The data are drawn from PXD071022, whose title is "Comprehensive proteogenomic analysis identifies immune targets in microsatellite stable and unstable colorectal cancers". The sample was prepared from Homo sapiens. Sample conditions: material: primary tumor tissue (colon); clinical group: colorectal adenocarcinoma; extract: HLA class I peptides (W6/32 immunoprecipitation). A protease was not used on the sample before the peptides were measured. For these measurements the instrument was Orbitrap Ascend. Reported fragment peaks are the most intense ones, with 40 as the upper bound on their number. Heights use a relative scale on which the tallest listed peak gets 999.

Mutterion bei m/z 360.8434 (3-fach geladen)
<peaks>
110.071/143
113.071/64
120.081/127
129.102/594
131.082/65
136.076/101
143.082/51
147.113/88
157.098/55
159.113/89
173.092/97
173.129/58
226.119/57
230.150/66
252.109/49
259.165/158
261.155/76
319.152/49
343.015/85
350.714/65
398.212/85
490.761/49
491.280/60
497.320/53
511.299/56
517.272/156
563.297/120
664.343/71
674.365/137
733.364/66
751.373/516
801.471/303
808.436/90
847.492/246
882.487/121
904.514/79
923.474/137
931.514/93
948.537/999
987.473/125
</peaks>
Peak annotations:
| m/z | ion |
|---|---|
| 110.071 | imm. H |
| 129.102 | y1-H2O |
| 131.082 | y2^2 |
| 136.076 | imm. Y |
| 147.113 | y1 |
| 261.155 | y2 |
| 398.212 | y3 |
| 511.299 | y4 |
| 674.365 | y5 |
Best match: GTTM(ox)YIHNK
Confidence in the match: 0.90
Modified residues: oxidation on M4
Precursor error: +1.3 ppm
Explained intensity: 24%
Bonds covered: 5 of 8
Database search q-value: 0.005
Protein: Transmembrane protein 181 (TMEM181, Q9P2C4)
Protein positions: 107-115
Organism: Homo sapiens
Order not fixed by the main ion series: G1-M4